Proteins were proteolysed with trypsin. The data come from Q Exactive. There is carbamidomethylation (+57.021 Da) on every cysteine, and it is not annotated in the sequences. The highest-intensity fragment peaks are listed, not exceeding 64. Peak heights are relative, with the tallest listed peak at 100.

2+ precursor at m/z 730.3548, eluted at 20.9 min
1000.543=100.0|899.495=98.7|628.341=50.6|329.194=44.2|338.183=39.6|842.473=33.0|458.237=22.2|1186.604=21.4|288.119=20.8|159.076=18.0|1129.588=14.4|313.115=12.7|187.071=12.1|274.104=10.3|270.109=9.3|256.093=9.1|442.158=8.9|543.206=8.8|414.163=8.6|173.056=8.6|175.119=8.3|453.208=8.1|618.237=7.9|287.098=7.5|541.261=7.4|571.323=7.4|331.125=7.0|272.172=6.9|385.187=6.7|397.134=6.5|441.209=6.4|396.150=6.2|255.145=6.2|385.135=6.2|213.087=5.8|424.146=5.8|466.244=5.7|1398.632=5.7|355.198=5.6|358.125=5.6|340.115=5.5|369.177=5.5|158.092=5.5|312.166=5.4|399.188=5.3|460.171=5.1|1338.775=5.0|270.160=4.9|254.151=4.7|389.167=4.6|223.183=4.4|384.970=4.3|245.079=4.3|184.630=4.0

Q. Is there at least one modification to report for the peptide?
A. No modifications to list.

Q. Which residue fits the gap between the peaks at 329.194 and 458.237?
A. The gap is 129.043, which matches glutamate (E), residue mass 129.043.

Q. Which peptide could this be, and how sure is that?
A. GDTGETGITGIEGPR
Conf.: 0.99

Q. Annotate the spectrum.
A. y10 1000.543, y9 899.495, y6 628.341, y3 329.194, y8 842.473, y4 458.237, y12 1186.604, internal-TGE 288.119, internal-TG 159.076, y11 1129.588, b4-H2O 313.115, internal-GE 187.071, b3 274.104, internal-TGE-H2O 270.109, b3-H2O 256.093, b5-H2O 442.158, b6-H2O 543.206, b2 173.056, y1 175.119, b7 618.237, y5 571.323, b4 331.125, y2 272.172, y4-NH3 441.209, y2-NH3 255.145, y1-NH3 158.092, y3-NH3 312.166, b5 460.171, internal-TGET 389.167

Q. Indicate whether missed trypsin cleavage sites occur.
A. The peptide contains none.

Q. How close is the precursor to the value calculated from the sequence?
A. theoretical_mz=730.3548; error=0.0 ppm.